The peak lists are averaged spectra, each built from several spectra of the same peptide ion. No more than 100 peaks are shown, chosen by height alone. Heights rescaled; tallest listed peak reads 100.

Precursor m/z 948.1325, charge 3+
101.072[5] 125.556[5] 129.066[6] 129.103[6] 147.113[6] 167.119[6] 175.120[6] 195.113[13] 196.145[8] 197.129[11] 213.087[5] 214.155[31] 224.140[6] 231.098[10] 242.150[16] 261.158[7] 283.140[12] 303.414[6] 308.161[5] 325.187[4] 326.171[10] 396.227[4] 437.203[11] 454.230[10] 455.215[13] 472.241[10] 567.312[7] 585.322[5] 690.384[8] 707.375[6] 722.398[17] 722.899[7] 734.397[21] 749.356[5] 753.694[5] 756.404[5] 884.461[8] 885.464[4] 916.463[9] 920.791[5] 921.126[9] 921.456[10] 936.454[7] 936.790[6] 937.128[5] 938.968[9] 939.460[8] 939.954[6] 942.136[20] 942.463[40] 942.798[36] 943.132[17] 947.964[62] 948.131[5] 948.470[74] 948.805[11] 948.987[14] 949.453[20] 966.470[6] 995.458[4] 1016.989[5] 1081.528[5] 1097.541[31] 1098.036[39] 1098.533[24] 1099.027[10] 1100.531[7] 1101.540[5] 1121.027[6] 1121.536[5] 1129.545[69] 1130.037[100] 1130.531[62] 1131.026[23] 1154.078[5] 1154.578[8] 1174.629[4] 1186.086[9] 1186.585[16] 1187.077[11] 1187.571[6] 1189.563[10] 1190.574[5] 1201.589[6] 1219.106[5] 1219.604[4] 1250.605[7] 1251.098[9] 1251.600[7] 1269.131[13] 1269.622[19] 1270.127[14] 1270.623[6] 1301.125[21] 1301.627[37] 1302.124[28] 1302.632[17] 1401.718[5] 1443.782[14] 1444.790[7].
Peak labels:
* 175.120 = y1 +R
* 756.404 = y6
* 884.461 = y8 +GA
* 1100.531 = y10 +SE
* 1201.589 = y11 +T
* 1129.545 = y19++
* 1186.086 = y20++ +L
* 1250.605 = y21++ +E
* 1301.125 = y22++ +T
* 242.150 = b2 +QI
* 472.241 = b4 +TE
* 585.322 = b5 +L
* 1097.541 = y19-CH4SO++
* 1121.027 = y19-NH3++
* 1154.078 = y20-CH4SO++
* 1269.131 = y22-CH4SO++
* 224.140 = b2-H2O
* 325.187 = b3-H2O
* 326.171 = b3-NH3
* 454.230 = b4-H2O
* 455.215 = b4-NH3
* 567.312 = b5-H2O
* 101.072 = a1
* 214.155 = a2
* 942.136 = parent-H2O+++
* 942.463 = parent-NH3+++
* 948.131 = parent+++
* 129.066 = GA internal
* 213.087 = TE-H2O internal
* 231.098 = TE internal
* 885.464 = y8 isotope
* 942.798 = parent-NH3+++ isotope
* 943.132 = parent-NH3+++ 2nd isotope
* 1098.036 = y19-CH4SO++ isotope
* 1098.533 = y19-CH4SO++ 2nd isotope
* 1099.027 = y19-CH4SO++ 3rd isotope
* 1101.540 = y10 isotope
* 1121.536 = y19-NH3++ isotope
* 1130.037 = y19++ isotope
* 1130.531 = y19++ 2nd isotope
* 1131.026 = y19++ 3rd isotope
* 1154.578 = y20-CH4SO++ isotope
* 1186.585 = y20++ isotope
* 1187.077 = y20++ 2nd isotope
* 1187.571 = y20++ 3rd isotope
* 1251.098 = y21++ isotope
* 1251.600 = y21++ 2nd isotope
* 1269.622 = y22-CH4SO++ isotope
* 1270.127 = y22-CH4SO++ 2nd isotope
* 1270.623 = y22-CH4SO++ 3rd isotope
* 1301.627 = y22++ isotope
* 1302.124 = y22++ 2nd isotope
* 1302.632 = y22++ 3rd isotope
Candidate: QITELPENQRWM[Oxidation]VTSEGAFSYLAR - 98%
Modified residues: oxidation on M12
Calculated monoisotopic mass: 2841.3756 Da
Bonds covered: 9 of 23
Order not shown by the fragments: Q1-I2, P6-V13, S15-E16, G17-A18, F19-A23

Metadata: Organism(s): Escherichia coli. Method used for fragmentation: HCD.